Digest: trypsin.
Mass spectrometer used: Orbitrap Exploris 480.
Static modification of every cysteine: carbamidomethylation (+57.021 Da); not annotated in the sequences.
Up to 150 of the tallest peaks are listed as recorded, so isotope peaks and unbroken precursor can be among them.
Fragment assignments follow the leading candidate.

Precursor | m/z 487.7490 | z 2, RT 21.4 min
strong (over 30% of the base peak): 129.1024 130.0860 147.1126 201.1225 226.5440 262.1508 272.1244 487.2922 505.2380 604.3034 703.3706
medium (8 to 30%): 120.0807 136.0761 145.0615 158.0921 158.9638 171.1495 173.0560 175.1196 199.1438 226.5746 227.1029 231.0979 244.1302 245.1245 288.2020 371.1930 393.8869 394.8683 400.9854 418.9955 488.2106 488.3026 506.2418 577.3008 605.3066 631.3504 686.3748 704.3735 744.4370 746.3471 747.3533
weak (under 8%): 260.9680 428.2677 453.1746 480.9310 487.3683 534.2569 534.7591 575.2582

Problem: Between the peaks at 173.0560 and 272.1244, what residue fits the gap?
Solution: The gap comes to 99.0684. The residue that fits is valine (V), residue mass 99.0684.

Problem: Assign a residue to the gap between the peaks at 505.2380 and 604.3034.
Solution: The distance between the peaks is 99.0654, which fits the residue mass of valine (V), 99.0684.

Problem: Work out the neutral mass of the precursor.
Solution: 973.483 Da, from (m/z − 1.00728) × 2.

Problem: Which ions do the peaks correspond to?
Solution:
ion	m/z
y1	175.1196
y2	262.1508
y5	505.2380
y6	604.3034
y7	703.3706
b2	173.0560
b3	272.1244
b4	371.1930
y1-NH3	158.0921
y2-NH3	245.1245
a2	145.0615
a3	244.1302
int(VV-CO)	171.1495
int(VV)	199.1438
y5 isotope	506.2418
y6 isotope	605.3066
y7 isotope	704.3735

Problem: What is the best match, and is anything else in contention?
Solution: DGVVVGADSR 99%

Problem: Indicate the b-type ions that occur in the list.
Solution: b2, b3 and b4.

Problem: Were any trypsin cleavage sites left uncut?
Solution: Zero missed sites.

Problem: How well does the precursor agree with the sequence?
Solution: The calculated m/z comes out at 487.7487, for an error of +0.6 ppm.

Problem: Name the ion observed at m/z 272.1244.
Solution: The ion b3 gives the peak at m/z 272.1244; it corresponds to the first 3 residues (DGV), charge 1+.